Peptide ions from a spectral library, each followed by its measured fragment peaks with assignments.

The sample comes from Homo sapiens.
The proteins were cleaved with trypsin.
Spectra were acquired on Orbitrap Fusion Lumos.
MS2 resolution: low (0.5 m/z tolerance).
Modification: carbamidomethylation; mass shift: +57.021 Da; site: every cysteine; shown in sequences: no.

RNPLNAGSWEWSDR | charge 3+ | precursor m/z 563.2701
211.08 [187]
227.20 [261]
228.15 [115]
229.07 [101]
233.18 [103]
246.17 [123]
260.12 [267]
271.13 [344] b2
273.22 [106]
274.01 [177]
280.08 [200]
289.23 [105]
298.14 [363] b5^2+
299.07 [133]
316.05 [104]
325.19 [122]
333.86 [169] b6^2+
368.36 [110]
377.10 [441] y3
383.21 [188]
408.35 [217]
411.20 [164]
439.48 [104]
453.24 [138] a4
467.15 [119]
474.17 [104]
476.01 [110]
481.32 [329] b4
489.52 [154]
498.13 [170]
515.23 [124]
527.11 [198]
532.99 [174]
534.07 [122]
545.28 [305]
546.19 [154]
551.31 [190]
557.22 [497] parent-H2O^3+
595.22 [720] b5
596.31 [157] b5 isotope
638.24 [130]
666.30 [231] b6
674.14 [147]
692.19 [1000] y5
693.46 [260]
695.28 [105]
706.29 [143]
723.27 [506] b7
782.34 [163]
792.39 [284] b8-H2O
793.28 [183] b8-H2O isotope
810.38 [468] b8
811.29 [174] b8 isotope
830.30 [116]
842.19 [122]
848.21 [113]
878.22 [489] y6
879.20 [172] y6 isotope
965.28 [219] y7
996.46 [196] b9
1022.44 [239] y8
1023.29 [133] y8 isotope
1093.48 [104] y9
1125.59 [118] b10
P(correct): 99%